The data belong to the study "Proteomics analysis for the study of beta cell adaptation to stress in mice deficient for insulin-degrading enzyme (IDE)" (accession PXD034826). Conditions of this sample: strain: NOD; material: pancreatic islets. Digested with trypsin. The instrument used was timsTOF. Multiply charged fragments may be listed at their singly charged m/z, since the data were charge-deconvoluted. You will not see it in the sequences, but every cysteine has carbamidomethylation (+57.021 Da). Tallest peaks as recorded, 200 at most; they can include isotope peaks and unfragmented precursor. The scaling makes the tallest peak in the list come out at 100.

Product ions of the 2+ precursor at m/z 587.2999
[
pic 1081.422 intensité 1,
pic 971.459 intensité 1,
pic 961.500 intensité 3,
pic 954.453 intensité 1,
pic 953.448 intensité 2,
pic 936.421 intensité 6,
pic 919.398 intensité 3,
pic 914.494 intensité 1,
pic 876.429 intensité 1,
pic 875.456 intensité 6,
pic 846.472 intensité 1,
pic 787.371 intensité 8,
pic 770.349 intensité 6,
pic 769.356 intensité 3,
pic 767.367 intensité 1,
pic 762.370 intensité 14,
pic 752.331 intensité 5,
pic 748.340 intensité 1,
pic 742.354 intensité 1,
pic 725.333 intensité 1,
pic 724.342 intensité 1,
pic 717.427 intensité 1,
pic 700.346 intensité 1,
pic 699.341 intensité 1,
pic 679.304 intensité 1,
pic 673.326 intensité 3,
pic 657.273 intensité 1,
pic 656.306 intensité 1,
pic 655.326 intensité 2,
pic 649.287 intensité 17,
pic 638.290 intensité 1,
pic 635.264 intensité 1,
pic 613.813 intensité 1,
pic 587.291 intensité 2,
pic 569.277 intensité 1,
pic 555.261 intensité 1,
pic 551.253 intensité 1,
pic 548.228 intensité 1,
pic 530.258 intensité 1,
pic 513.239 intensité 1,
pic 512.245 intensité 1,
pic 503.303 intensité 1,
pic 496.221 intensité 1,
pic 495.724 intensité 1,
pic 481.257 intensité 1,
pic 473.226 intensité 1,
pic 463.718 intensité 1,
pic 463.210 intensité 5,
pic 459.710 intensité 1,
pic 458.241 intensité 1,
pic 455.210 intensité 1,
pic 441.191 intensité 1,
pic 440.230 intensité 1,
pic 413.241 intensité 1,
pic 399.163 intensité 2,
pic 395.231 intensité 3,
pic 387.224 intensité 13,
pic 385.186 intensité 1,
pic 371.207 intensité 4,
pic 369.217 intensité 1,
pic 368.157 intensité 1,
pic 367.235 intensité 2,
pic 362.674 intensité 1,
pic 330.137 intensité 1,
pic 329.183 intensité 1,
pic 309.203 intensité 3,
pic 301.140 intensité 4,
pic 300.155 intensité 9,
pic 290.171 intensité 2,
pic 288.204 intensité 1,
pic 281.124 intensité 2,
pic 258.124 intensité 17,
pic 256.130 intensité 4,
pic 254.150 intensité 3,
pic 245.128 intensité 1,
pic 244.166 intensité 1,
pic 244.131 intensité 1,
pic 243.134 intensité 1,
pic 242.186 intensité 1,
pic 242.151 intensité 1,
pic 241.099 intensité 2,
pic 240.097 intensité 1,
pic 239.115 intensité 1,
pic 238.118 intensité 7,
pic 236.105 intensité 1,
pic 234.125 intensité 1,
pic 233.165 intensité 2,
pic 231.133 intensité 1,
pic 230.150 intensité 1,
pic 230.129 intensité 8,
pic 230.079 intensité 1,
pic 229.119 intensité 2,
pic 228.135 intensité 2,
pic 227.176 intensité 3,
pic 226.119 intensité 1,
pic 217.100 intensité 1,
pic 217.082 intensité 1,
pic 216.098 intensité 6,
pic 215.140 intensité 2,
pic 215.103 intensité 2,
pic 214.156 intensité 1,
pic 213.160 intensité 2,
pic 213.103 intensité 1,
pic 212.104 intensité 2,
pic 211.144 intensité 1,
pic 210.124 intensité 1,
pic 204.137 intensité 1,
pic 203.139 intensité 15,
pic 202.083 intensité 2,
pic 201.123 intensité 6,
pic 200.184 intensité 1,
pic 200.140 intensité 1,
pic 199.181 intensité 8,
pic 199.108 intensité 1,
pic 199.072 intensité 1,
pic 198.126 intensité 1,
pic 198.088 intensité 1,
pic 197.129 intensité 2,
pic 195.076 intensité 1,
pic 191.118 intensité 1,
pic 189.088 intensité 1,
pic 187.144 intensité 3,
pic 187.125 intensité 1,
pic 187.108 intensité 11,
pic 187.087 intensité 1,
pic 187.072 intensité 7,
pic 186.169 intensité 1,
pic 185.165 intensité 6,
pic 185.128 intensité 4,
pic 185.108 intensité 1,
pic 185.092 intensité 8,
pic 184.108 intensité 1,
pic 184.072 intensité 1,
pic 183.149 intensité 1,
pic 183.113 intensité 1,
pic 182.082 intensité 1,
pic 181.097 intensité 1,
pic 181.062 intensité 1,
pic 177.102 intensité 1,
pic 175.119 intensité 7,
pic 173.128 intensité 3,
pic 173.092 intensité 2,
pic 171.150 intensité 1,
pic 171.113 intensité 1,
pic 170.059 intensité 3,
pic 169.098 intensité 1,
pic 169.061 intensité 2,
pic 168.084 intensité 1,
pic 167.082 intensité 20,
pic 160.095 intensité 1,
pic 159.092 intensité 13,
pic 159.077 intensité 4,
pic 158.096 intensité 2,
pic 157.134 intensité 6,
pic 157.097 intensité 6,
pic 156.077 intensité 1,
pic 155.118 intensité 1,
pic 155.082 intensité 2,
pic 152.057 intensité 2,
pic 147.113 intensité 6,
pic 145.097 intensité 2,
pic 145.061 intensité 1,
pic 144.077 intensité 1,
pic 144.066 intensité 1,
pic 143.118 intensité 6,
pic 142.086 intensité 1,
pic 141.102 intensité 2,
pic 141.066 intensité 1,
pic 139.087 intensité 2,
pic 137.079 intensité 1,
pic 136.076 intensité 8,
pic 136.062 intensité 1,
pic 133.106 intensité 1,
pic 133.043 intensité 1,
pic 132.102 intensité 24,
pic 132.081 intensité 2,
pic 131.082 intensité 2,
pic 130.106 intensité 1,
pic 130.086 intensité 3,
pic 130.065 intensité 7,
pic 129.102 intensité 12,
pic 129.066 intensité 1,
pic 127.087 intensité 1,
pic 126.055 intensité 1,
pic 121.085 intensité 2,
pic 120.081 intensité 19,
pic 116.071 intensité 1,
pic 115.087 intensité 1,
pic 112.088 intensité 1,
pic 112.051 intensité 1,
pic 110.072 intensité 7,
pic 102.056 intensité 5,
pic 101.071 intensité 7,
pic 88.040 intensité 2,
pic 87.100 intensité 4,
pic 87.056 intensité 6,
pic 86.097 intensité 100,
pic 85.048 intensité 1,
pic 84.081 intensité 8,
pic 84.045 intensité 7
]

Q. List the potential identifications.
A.
- WALSQSNPSAL (confident, 99%)

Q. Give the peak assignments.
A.
132.102 y1 +L
203.139 y2 +A
290.171 y3 +S
387.224 y4 +P
258.124 b2 +WA
371.207 b3 +L
458.241 b4 +S
673.326 b6 +QS
787.371 b7 +N
971.459 b9 +PS
185.128 y2-H2O
369.217 y4-H2O
440.230 b4-H2O
569.277 b5-NH3
655.326 b6-H2O
656.306 b6-NH3
769.356 b7-H2O
770.349 b7-NH3
953.448 b9-H2O
230.129 a2
238.118 internal PSA-H2O
256.130 internal PSA
329.183 internal LSQ
84.045 Imm-Q-NH3
86.097 Imm-L/I
87.056 Imm-N
101.071 Imm-Q
159.092 Imm-W
85.048 Imm-Q-NH3 iso1
87.100 Imm-L/I iso1
133.106 y1 iso1
160.095 Imm-W iso1
231.133 a2 iso1
954.453 b9-H2O iso1